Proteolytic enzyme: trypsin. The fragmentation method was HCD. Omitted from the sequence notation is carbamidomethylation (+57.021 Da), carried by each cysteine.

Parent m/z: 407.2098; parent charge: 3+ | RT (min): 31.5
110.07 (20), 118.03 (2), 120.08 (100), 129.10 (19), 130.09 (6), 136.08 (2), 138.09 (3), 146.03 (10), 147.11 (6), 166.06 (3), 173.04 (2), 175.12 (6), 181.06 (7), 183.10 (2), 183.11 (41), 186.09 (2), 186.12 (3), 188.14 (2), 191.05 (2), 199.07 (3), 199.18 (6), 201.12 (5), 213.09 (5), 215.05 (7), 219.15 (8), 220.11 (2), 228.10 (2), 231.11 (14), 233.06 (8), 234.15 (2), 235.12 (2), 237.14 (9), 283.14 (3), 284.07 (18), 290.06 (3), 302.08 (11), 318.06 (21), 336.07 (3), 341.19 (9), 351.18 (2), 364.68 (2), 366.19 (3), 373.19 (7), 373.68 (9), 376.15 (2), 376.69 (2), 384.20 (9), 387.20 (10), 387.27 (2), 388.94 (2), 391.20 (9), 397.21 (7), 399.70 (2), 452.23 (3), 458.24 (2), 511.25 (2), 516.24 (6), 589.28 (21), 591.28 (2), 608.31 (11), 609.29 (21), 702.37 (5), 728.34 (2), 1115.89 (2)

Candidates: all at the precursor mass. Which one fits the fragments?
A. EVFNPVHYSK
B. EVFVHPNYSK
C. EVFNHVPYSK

EVFVHPNYSK, labeled B. Number of matched b and y ions: 3 for A, 6 for B and 3 for C.

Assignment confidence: very strong, 99%
Peak annotations: 147.11 = y1 | 234.15 = y2 | 397.21 = y3 | 511.25 = y4 | 608.31 = y5 | 373.19 = y6++ | 129.10 = y1-H2O | 130.09 = y1-NH3 | 591.28 = y5-NH3 | 728.34 = y6-NH3 | 364.68 = y6-NH3++ | 201.12 = a2 | 384.20 = FVH internal | 110.07 = immonium H | 120.08 = immonium F | 136.08 = immonium Y